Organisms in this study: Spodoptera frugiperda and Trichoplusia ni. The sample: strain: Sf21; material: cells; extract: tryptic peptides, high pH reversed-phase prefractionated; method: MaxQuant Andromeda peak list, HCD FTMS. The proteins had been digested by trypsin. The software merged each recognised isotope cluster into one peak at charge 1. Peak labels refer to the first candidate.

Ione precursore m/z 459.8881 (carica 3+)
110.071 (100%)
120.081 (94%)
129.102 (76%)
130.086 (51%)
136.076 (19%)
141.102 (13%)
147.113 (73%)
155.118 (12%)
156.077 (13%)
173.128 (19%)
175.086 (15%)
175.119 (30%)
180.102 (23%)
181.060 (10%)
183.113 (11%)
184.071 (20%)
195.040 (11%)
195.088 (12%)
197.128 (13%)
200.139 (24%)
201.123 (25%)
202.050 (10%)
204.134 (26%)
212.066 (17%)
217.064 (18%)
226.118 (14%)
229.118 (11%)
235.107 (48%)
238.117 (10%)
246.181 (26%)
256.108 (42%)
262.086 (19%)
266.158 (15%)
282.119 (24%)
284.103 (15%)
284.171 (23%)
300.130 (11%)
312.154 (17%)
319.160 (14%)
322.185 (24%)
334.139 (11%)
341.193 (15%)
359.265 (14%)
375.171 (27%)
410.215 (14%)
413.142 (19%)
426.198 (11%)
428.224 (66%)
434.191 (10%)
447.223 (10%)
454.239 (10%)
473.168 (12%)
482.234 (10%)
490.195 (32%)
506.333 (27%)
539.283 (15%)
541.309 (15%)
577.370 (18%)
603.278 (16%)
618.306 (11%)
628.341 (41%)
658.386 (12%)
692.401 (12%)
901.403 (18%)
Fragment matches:
147.113  y1 +K
284.171  y2 +H
341.193  y3 +G
428.224  y4 +S
541.309  y5 +I
628.341  y6 +S
262.086  b2 +M[Oxidation]N
375.171  b3 +I
490.195  b4 +D
603.278  b5 +L
129.102  y1-H2O
130.086  y1-NH3
410.215  y4-H2O
426.198  b4-CH4SO
473.168  b4-NH3
539.283  b5-CH4SO
282.119  int. SGH
110.071  Imm-H
Suggested sequence: M[Oxidation]NIDLM[Oxidation]SISGHK - 99%
Mods: oxidation on M1 and oxidation on M6 | Molecular formula: C56H96N16O20S2 | Backbone bonds with an ion: 10 of 11 | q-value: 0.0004 | Residues the ladder does not order: M1-N2